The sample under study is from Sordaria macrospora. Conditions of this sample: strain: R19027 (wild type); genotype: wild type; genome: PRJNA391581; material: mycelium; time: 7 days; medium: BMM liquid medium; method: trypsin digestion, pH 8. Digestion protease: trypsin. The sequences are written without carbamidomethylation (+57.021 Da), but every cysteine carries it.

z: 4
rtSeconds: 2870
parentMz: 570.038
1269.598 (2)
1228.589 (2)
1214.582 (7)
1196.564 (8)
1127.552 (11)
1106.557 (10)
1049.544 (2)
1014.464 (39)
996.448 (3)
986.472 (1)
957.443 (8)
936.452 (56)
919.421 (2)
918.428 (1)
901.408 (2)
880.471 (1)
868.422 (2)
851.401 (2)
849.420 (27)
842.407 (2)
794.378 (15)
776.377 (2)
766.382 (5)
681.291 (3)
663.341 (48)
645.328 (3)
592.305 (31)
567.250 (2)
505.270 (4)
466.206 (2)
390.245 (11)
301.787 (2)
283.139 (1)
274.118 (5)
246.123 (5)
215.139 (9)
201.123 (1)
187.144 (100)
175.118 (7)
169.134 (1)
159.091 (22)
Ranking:
- TIGDGVHTGGIYGISWASDSKR (confident)
Mods: none
Theoretical neutral mass: 2276.1186 Da
Matched intensity: 74%
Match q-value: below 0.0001
Protein match: Anaphase-promoting complex subunit 4-like WD40 domain-containing protein (SMACR_06119, A0A8S8ZWC2)
Location: 225-246
Species: Sordaria macrospora
Neutral mass: 2276.123 Da
Assignments: [(175.12, "y_1"), (390.25, "y_3"), (505.27, "y_4"), (592.31, "y_5"), (663.34, "y_6"), (849.42, "y_7"), (936.45, "y_8"), (1049.54, "y_9"), (1106.56, "y_10"), (215.14, "b_2"), (1228.59, "b_13"), (645.33, "y_6-H2O"), (919.42, "y_8-NH3"), (187.14, "a_2"), (201.12, "internal-IS"), (246.12, "internal-SW-CO"), (274.12, "internal-SW"), (159.09, "immonium W")]